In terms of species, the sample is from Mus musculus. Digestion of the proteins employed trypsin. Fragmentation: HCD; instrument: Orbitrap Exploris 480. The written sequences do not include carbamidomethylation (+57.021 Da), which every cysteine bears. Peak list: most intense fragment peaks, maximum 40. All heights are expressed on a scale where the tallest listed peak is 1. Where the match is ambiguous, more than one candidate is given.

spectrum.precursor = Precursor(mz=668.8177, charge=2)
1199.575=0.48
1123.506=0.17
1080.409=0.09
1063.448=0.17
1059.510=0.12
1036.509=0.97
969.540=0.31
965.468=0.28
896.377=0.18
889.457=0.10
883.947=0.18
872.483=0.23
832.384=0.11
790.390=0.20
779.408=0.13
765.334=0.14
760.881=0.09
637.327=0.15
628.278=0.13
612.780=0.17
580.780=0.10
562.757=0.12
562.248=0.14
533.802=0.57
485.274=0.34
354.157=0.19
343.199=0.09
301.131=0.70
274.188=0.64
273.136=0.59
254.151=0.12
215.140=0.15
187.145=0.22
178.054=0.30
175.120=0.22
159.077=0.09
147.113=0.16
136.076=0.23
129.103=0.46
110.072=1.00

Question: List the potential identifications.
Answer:
- HYAGEVQYDVR: 99%

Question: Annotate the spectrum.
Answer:
H immonium 110.072
Y immonium 136.076
y1 175.120
a2 273.136
y2 274.188
b2 301.131
b3-H2O 354.157
y6 779.408
y8 965.468
y9 1036.509
b9 1063.448
y10 1199.575